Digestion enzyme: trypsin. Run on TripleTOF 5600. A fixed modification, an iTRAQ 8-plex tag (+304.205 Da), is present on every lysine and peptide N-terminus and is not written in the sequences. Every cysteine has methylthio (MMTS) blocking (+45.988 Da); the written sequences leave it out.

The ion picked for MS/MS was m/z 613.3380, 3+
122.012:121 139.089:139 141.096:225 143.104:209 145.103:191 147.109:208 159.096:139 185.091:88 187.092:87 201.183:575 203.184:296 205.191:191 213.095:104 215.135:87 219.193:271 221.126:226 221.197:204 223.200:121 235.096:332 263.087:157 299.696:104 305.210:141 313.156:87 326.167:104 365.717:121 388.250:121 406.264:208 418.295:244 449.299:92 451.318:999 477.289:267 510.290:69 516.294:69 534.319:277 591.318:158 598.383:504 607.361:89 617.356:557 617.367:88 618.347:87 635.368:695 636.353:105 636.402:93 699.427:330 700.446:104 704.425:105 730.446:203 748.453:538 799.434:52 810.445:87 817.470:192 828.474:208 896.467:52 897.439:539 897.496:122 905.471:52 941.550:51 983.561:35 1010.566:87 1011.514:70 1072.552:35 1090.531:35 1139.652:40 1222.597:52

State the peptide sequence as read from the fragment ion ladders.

Charge 3+ and m/z 613.3380 put the neutral mass of the precursor at 1836.992 Da.

y ladder from the C-terminus, baseline water + proton = 19.018:
y1 451.318: +432.300 = K(+304.21)
y2 598.383: +147.065 = F
y3 699.427: +101.044 = T
y4 828.474: +129.047 = E
y5 941.550: +113.076 = L/I
Gap between the last y ion and the whole peptide (MH+): 896.45 = a gap (residues unknown)

b ions, from the N-terminus, starting at a proton (1.007):
b1 406.264: +405.257 = T with the terminal +304.21
b2 477.289: +71.025 = A
b3 534.319: +57.030 = G
b4 635.368: +101.049 = T
b5 748.453: +113.085 = L/I
b6 897.439: +148.986 = C(+45.99)

Answer: the peptide is TAGTICLETFK, with calculated mass 1836.994 Da. The masses do not tell L from I, so that choice is not read from the ladders.

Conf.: very strong, 99%
Labelled peaks: 263.087 (internal IC); 299.696 (y2++); 305.210 (cleaved tag); 406.264 (b1); 449.299 (a2); 451.318 (y1); 477.289 (b2); 534.319 (b3); 598.383 (y2); 617.356 (b4-H2O); 635.368 (b4); 699.427 (y3); 730.446 (b5-H2O); 748.453 (b5); 828.474 (y4); 897.439 (b6); 941.550 (y5); 1072.552 (y6-H2O); 1222.597 (b9-H2O)